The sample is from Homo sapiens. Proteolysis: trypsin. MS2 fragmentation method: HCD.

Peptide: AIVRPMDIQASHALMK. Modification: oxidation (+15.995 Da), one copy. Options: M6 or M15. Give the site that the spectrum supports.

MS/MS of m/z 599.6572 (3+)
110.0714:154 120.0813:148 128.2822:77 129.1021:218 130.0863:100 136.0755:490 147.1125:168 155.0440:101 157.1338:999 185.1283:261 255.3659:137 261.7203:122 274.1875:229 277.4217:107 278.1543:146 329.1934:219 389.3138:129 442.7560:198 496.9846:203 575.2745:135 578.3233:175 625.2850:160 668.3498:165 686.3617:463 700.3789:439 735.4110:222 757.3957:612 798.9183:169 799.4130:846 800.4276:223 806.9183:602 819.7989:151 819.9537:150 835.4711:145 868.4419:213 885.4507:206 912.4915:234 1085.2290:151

The site is M6, and the peptide is written AIVRPM(ox)DIQASHALMK. The signal assigned to y6 at 686.3617, b7 at 799.4130 and b8 at 912.4915 is compatible with M6 and not with M15.

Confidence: 99%
Annotated peaks:
imm. H 110.0714
y1-H2O 129.1021
y1-NH3 130.0863
y1 147.1125
a2 157.1338
b2 185.1283
y2 278.1543
prec-CH4SO+++ 578.3233
b12++ 668.3498
y6 686.3617
b7-CH4SO 735.4110
y7 757.3957
b7 799.4130
y14++ 806.9183
y8-NH3 868.4419
y8 885.4507
b8 912.4915